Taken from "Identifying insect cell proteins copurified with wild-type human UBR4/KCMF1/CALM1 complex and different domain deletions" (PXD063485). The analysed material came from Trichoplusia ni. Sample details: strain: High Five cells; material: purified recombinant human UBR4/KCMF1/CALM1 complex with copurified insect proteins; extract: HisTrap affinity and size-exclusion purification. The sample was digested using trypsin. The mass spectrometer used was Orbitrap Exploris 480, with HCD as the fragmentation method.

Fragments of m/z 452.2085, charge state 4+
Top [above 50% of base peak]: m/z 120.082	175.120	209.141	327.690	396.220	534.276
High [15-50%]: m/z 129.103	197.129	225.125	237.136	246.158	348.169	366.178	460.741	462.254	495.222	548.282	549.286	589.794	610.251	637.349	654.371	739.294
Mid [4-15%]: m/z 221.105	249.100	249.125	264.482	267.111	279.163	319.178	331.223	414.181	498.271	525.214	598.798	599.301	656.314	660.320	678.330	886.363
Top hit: HVEEDEFEHPPERR
Certainty: confident
Mods: none
Molecular formula: C77H112N24O27
Calculated mass: 1804.8129 Da
Precursor mass error: -4.4 ppm
Source protein: Serine/arginine repetitive matrix protein 1-like (LOC113503657, A0A7E5WMZ1)
Protein's organism: Trichoplusia ni
Precursor neutral mass: 1804.805 Da
Assigned peaks:
120.082,imm F
175.120,y(1)
209.141,a(2)
237.136,b(2)
249.100,int(EH-H2O)
264.482,y(6) 3+
267.111,int(EH)
279.163,y(4) 2+
319.178,y(5)-NH3 2+
327.690,y(5) 2+
331.223,y(2)
348.169,b(3)-H2O
366.178,b(3)
396.220,y(6) 2+
414.181,int(FEH)
460.741,y(7) 2+
495.222,b(4)
534.276,y(8) 2+
589.794,y(9)-H2O 2+
598.798,y(9) 2+
610.251,b(5)
637.349,y(5)-NH3
654.371,y(5)
656.314,y(10) 2+
739.294,b(6)
886.363,b(7)